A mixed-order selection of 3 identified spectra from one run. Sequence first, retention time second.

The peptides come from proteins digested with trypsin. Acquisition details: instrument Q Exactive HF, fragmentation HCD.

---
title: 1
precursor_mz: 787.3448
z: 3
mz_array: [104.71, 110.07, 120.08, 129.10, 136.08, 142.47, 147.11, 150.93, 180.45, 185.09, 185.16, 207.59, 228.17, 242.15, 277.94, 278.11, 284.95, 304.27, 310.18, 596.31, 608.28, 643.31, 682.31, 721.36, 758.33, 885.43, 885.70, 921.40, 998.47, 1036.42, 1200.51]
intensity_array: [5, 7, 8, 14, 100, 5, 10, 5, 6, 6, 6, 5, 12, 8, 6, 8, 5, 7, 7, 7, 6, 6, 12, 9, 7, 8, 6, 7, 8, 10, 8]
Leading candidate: GTHPSQLYNYYDYDADFYK
How sure: very strong
Peak assignments: 147.11 -> y1, 310.18 -> y2, 643.31 -> y5, 758.33 -> y6, 921.40 -> y7, 1036.42 -> y8, 608.28 -> b6, 721.36 -> b7, 998.47 -> b9, 129.10 -> y1-H2O, 185.09 -> int PS, 242.15 -> int QL, 278.11 -> int YN, 110.07 -> imm H, 120.08 -> imm F, 136.08 -> imm Y
tR = 43.2 min

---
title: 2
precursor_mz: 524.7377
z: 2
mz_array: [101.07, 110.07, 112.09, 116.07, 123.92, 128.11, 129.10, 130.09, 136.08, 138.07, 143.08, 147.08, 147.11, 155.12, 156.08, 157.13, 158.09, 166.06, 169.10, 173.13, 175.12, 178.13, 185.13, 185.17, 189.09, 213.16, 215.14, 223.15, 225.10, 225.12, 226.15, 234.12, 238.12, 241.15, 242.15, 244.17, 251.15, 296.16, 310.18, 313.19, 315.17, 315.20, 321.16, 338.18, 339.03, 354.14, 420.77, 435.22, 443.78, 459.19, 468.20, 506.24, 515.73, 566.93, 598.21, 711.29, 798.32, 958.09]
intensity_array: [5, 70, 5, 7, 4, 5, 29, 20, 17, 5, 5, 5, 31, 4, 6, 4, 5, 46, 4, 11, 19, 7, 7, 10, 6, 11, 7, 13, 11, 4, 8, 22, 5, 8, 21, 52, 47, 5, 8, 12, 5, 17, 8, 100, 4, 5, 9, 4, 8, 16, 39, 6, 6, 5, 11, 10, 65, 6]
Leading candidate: IHSEEDYR
How sure: very strong
Peak assignments: 175.12 -> y1, 798.32 -> y6, 468.20 -> y7(2+), 251.15 -> b2, 338.18 -> b3, 711.29 -> b6, 158.09 -> y1-NH3, 321.16 -> y2-NH3, 459.19 -> y7-H2O(2+), 223.15 -> a2, 515.73 -> precursor-H2O(2+), 225.10 -> int HS, 354.14 -> int HSE, 110.07 -> imm H, 112.09 -> imm R-NH3, 136.08 -> imm Y
tR = 9.8 min

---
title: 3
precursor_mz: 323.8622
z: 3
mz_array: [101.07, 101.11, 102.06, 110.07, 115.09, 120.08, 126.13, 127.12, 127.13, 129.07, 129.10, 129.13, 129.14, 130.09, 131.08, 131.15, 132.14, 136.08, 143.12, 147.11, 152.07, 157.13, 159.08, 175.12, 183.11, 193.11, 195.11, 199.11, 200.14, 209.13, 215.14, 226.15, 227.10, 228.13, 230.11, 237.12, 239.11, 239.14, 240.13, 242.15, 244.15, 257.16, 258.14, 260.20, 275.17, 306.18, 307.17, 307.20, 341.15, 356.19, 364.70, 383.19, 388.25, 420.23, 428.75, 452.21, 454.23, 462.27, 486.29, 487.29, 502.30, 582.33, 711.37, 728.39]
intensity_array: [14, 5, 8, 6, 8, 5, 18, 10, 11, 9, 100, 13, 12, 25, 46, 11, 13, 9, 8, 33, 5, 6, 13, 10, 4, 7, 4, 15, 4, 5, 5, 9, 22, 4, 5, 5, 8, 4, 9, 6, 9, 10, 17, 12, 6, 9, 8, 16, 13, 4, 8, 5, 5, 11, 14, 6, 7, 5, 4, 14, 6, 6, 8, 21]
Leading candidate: IKPENLQK
How sure: very strong
Peak assignments: 147.11 -> y1, 275.17 -> y2, 388.25 -> y3, 502.30 -> y4, 728.39 -> y6, 364.70 -> y6(2+), 428.75 -> y7(2+), 582.33 -> b5, 129.10 -> y1-H2O, 130.09 -> y1-NH3, 257.16 -> y2-H2O, 258.14 -> y2-NH3, 307.17 -> y5-H2O(2+), 711.37 -> y6-NH3, 356.19 -> y6-NH3(2+), 420.23 -> y7-NH3(2+), 341.15 -> int PEN, 454.23 -> int PENL, 101.07 -> imm Q, 101.11 -> imm K, 102.06 -> imm E
tR = 10.8 min